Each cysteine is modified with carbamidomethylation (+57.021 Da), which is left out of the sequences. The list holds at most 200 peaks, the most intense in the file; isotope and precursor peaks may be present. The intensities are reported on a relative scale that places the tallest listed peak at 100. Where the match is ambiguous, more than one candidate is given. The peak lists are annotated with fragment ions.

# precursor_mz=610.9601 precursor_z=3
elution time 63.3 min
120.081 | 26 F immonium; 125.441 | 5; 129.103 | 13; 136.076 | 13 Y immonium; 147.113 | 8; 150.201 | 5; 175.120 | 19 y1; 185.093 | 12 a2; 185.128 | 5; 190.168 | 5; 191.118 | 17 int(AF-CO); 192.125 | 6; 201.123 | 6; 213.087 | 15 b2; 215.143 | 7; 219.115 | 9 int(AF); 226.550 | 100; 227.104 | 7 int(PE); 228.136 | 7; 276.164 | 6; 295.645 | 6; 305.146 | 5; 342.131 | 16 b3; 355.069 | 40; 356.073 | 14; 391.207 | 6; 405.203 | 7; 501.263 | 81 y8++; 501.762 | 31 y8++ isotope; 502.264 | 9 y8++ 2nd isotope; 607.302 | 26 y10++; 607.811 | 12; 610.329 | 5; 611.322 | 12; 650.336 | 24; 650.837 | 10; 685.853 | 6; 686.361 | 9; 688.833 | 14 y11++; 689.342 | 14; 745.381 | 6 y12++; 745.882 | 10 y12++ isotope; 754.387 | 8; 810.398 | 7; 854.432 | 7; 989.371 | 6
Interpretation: DPELYPDPEAFRPER, strong
Modified residues: none
Formula: C82H119N21O27
Intensity explained: 45%
Bonds covered: 6 of 14
Protein: Cytochrome P450 (FOMPIDRAFT_48847, S8F4S6)
Protein positions: 404-418

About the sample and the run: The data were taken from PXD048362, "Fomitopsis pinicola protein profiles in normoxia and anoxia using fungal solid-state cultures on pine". Biological source: Fomitopsis pinicola. The digestion used trypsin. The instrument was Orbitrap Exploris 480.